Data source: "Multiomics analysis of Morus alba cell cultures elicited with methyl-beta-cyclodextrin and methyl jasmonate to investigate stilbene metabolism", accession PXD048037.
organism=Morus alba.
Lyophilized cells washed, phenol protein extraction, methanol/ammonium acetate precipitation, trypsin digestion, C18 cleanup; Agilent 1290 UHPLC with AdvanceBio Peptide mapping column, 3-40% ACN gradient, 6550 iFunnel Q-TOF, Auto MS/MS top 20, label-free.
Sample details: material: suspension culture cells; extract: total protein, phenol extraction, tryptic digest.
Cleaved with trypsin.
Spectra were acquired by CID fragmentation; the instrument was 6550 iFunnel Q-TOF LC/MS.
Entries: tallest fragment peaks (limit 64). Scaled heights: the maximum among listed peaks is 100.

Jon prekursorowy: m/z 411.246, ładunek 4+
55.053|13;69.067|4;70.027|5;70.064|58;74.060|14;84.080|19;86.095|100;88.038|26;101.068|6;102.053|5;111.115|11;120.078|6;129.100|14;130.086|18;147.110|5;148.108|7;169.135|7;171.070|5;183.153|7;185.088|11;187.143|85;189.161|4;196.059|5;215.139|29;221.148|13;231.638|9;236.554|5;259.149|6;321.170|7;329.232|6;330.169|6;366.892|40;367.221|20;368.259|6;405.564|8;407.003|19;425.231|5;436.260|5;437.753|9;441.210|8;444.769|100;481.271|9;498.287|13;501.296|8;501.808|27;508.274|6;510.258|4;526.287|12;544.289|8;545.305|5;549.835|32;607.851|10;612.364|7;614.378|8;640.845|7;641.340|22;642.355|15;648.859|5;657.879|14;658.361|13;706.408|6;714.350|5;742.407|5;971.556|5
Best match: TLLTDPIFRPLVEK
Confidence: strong, 90%
Mods: none; Monoisotopic mass: 1640.9501 Da; Bond coverage: 6 of 13; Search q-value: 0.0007; Source protein: L-ascorbate peroxidase (APX, A0A2P1EDR3); Observed mass: 1640.955 Da
Labelled peaks:
ion	m/z
y1++	74.060
y7++	444.769
y9++	549.835
y9+++	366.892
y11++	657.879
b2	215.139
b5	544.289
b6	641.340
y1-NH3	130.086
y7-NH3++	436.260
y11-H2O++	648.859
b5-H2O	526.287
a2	187.143
imm P	70.064
imm K-NH3	84.080
imm L/I	86.095
imm D	88.038
imm F	120.078